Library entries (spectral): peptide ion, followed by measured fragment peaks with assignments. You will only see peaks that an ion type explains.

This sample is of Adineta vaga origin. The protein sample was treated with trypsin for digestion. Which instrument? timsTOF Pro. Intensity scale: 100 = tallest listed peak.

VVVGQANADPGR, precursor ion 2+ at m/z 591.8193
285.155 3 internal VGQ
312.168 8 y3-NH3
329.195 67 y3
356.193 4 internal VGQA
384.228 6 internal VVGQ
434.700 9 y9-NH3 2+
444.222 11 y4
483.738 3 y10-H2O 2+
492.749 14 y10 2+
515.258 4 y5
629.302 36 y6
700.342 57 y7
739.413 4 b8
811.369 10 y8-NH3
828.398 18 y8
868.389 14 y9-NH3
885.414 100 y9
967.453 4 y10-NH3
984.487 65 y10
P(correct): 0.99

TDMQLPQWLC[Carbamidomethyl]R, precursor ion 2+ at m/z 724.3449
217.081 2 b2
232.112 1 internal MQ-CO
260.106 3 internal MQ
335.151 2 y2
348.123 4 b3
375.136 1 internal DMQ
430.217 5 y6 2+
448.233 1 y3
459.154 1 b4-NH3
476.183 29 b4
488.219 1 internal DMQL
561.270 5 a5
571.253 2 b5-H2O
572.243 2 b5-NH3
589.266 21 b5
617.284 1 y4-NH3
634.313 6 y4
668.305 1 b6-H2O
715.338 2 p-H2O 2+
762.382 1 y5
842.396 4 y6-NH3
859.423 100 y6
972.505 13 y7
1100.577 4 y8
P(correct): 0.99

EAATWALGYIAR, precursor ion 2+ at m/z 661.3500
246.157 1 y2
254.114 3 b3-H2O
260.141 2 internal TW-CO
272.125 5 b3
288.134 4 internal TW
334.174 3 internal LGY
341.164 3 internal ATW-H2O
342.217 2 y3-NH3
355.162 12 b4-H2O
359.173 3 internal ATW
359.242 5 y3
373.171 8 b4
405.213 1 internal ALGY
430.208 3 internal AATW
466.756 1 y8-NH3 2+
467.257 2 y8-NH3 2+ iso1
475.268 1 y8 2+
505.278 2 y4-NH3
522.302 7 y4
525.793 2 y9 2+
531.260 4 a5
541.240 10 b5-H2O
552.306 4 y10-H2O 2+
559.250 2 b5
562.300 2 y5-NH3
579.325 67 y5
602.293 1 a6
612.276 9 b6-H2O
630.288 7 b6
652.343 3 p-H2O 2+
675.381 1 y6-NH3
692.409 61 y6
725.361 2 b7-H2O
763.446 100 y7
932.502 2 y8-NH3
949.526 51 y8
1032.564 2 y9-H2O
1050.573 19 y9
1103.599 2 y10-H2O
1121.607 11 y10
P(correct): 0.99

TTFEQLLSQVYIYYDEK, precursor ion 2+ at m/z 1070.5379
258.148 7 y2-H2O
276.155 8 y2
332.160 12 b3-H2O
391.184 20 y3
405.178 13 internal FEQ
479.215 23 b4
554.248 47 y4
589.258 11 b5-H2O
607.277 33 b5
692.362 25 a6
702.350 26 b6-H2O
717.308 100 y5
720.356 72 b6
805.448 7 a7
815.424 27 b7-H2O
830.386 27 y6
831.434 22 y13 2+
833.441 40 b7
920.475 7 b8
960.481 7 y15-H2O 2+
993.454 48 y7
1030.521 7 b9-H2O
1048.528 10 b9
1061.520 29 p-H2O 2+
1092.525 22 y8
1147.599 20 b10
1220.589 16 y9
1307.615 23 y10
1308.608 28 y10 iso1
1420.699 19 y11
P(correct): 0.99

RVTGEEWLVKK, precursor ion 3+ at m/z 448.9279
275.208 14 y2
374.281 17 y3
392.743 8 y6-H2O 2+
401.748 3 y6 2+
414.246 37 b4
442.923 4 p-H2O 3+
487.359 41 y4
515.296 27 a5
526.263 9 b5-NH3
527.336 5 internal WLVK
543.291 71 b5
644.337 41 a6
654.321 16 b6-H2O
672.331 100 b6
673.439 13 y5
802.473 6 y6
840.402 4 b7-H2O
858.404 18 b7
971.496 9 b8
P(correct): 0.99